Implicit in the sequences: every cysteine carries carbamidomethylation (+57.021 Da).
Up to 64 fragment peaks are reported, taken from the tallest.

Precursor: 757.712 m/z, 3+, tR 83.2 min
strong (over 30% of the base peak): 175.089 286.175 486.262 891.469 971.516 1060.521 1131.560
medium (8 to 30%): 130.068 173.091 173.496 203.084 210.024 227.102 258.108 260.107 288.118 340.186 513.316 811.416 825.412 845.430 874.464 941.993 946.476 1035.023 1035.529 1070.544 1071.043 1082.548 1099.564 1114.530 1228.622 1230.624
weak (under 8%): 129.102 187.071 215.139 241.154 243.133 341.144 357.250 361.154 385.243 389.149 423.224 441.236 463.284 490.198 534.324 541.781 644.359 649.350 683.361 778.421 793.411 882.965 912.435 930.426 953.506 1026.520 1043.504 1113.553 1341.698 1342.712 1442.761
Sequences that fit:
1. MAGETPELTLEQPPQDASTKK [99%]
Modifications: none; Chemical formula: C96H159N25O36S; Theoretical neutral mass: 2270.1100 Da; Intensity explained: 63%; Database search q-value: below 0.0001; Neutral mass: 2270.114 Da
Fragment matches:
ion	m/z
y4	463.284
y5	534.324
y6	649.350
y8	874.464
y9	971.516
y9(2+)	486.262
y10	1099.564
y11	1228.622
y12	1341.698
y13	1442.761
y14(2+)	778.421
y16(2+)	891.469
y17(2+)	941.993
y19(2+)	1035.023
y20(2+)	1070.544
b2	203.084
b3	260.107
b4	389.149
b5	490.198
b9	930.426
b10	1043.504
y1-H2O	129.102
y9-H2O	953.506
y10-NH3	1082.548
y10-NH3(2+)	541.781
y16-NH3(2+)	882.965
y19-NH3(2+)	1026.520
a2	175.089
a4	361.154
int GE	187.071
int LT	215.139
int PE	227.102
int EL	243.133
int EQ	258.108
int GET	288.118
int PEL	340.186
int PQD	341.144
int TPEL	441.236
int PELTLE	683.361
y19(2+) isotope	1035.529
y20(2+) isotope	1071.043
y12 isotope	1342.712

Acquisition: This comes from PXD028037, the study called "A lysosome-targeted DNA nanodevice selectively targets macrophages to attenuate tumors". The biological source of the sample is Mus musculus. The digestion used trypsin. Measured on Orbitrap Fusion Lumos (HCD).